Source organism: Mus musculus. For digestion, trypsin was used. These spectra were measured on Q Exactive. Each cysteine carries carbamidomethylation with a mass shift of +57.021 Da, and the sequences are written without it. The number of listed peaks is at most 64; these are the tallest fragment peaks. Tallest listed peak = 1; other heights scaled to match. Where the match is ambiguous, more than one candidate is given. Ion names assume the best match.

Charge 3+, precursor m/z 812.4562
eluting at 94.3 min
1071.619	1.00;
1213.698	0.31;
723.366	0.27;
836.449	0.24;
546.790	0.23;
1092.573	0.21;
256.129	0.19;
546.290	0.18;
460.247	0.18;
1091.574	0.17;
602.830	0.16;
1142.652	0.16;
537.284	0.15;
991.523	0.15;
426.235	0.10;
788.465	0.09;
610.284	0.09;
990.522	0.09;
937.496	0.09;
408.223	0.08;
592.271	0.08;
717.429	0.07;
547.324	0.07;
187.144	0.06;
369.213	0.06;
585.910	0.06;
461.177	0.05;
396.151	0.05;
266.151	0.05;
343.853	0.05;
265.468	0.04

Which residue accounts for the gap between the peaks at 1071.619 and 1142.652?
The gap is 71.033, which matches alanine (A), residue mass 71.037.

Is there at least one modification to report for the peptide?
Negative.

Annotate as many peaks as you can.
547.324,y4
717.429,y6 +AV
788.465,y7 +A
1071.619,y10 +PSV
1142.652,y11 +A
1213.698,y12 +A
396.151,b3 +EHE
610.284,b5 +TI
723.366,b6 +I
836.449,b7 +L
937.496,b8 +T
592.271,b5-H2O
460.247,b8-H2O++
990.522,b9-H2O
1091.574,b10-H2O
546.290,b10-H2O++
602.830,b11-H2O++
256.129,internal APS
426.235,internal PSVAA
546.790,b10-H2O++ M+1
1092.573,b10-H2O M+1

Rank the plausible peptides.
1. EHETIILTATIAAPSVAAVTWLK - 99%

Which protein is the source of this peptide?
Obscurin (Obscn, A2AAJ9), residues 2165 to 2187.

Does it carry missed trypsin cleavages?
There are none.